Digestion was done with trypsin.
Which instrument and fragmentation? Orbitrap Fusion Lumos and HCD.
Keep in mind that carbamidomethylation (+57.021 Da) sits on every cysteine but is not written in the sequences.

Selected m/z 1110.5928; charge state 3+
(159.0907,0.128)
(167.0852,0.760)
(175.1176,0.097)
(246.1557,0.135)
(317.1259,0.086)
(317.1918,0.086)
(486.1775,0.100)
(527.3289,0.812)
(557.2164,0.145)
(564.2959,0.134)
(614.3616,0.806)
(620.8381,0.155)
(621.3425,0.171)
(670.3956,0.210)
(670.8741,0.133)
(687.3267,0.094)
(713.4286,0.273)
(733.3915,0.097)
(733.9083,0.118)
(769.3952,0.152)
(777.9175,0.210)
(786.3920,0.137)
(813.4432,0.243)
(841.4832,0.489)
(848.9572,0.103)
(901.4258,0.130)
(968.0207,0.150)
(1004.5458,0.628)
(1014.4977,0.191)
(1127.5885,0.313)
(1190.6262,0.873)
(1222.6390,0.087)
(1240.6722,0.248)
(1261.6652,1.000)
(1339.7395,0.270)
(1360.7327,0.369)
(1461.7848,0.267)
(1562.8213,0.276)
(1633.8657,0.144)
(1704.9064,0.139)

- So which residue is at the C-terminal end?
  That is arginine (R).

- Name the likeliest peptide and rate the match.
  1) QMGWALVDLLLVSGAAAATTVAWYQVSPLAAR	0.99

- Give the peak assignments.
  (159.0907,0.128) immonium W
(167.0852,0.760) unassigned
(175.1176,0.097) y1
(246.1557,0.135) y2
(317.1259,0.086) b3
(317.1918,0.086) y3
(486.1775,0.100) b4-NH3
(527.3289,0.812) y5
(557.2164,0.145) b5-NH3
(564.2959,0.134) unassigned
(614.3616,0.806) y6
(620.8381,0.155) unassigned
(621.3425,0.171) unassigned
(670.3956,0.210) unassigned
(670.8741,0.133) unassigned
(687.3267,0.094) b6
(713.4286,0.273) y7
(733.3915,0.097) unassigned
(733.9083,0.118) unassigned
(769.3952,0.152) unassigned
(777.9175,0.210) unassigned
(786.3920,0.137) b7
(813.4432,0.243) unassigned
(841.4832,0.489) y8
(848.9572,0.103) unassigned
(901.4258,0.130) b8
(968.0207,0.150) unassigned
(1004.5458,0.628) y9
(1014.4977,0.191) b9
(1127.5885,0.313) b10
(1190.6262,0.873) y10
(1222.6390,0.087) unassigned
(1240.6722,0.248) b11
(1261.6652,1.000) y11
(1339.7395,0.270) b12
(1360.7327,0.369) y12
(1461.7848,0.267) y13
(1562.8213,0.276) y14
(1633.8657,0.144) y15
(1704.9064,0.139) y16

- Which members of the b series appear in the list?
  b3, b6, b7, b8, b9, b10, b11 and b12.

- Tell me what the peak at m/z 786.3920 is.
  m/z 786.3920 = b7; the first 7 residues (QMGWALV), charge 1+.

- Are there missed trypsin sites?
  No, none.